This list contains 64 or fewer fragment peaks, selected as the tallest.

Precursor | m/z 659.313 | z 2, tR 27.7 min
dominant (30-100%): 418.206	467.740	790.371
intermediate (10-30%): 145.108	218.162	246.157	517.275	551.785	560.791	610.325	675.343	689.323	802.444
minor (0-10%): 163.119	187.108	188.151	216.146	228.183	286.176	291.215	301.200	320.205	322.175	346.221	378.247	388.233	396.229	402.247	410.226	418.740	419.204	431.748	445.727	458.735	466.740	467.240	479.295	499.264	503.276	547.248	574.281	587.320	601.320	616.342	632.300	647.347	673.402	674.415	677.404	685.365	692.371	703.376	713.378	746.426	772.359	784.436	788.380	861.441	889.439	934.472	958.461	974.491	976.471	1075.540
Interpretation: [+144.1021]-TGDEK[+144.1021]DVS[+79.9663]V (confidence 0.99)
Modified residues: an iTRAQ 4-plex tag on the N-terminus, an iTRAQ 4-plex tag on K5 and phosphorylation on S8 | Share of listed intensity explained: 57% | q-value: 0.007 | Order not shown by the fragments: G2-D3, S8-V9
Fragment matches:
246.16,b1+
418.21,b3+
547.25,b4+
410.23,b5++
934.47,b6+
467.74,b6++
517.28,b7++
187.11,y2-H3PO4+
286.18,y3-H3PO4+
673.40,y5-H3PO4+
802.44,y6-H3PO4+
974.49,y8-H3PO4+
458.74,b6-H2O++
551.79,b8-H3PO4++
218.16,a1+
610.33,precursor-H3PO4++
388.23,internal-K[+144.1021]D
402.25,internal-EK[+144.1021]
616.34,internal-EK[+144.1021]DV
632.30,internal-DEK[+144.1021]D
145.11,cleaved tag

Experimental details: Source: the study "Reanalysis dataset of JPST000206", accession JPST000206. Species sampled: Homo sapiens. Experimental condition: strain: HCT116; material: cells; extract: IMAC phosphopeptide enrichment; itraq mix: metastatic clone (116, 117) and non-metastatic parent clone (114, 115). Cleavage enzyme: trypsin. Analysis was carried out on LTQ Orbitrap Velos.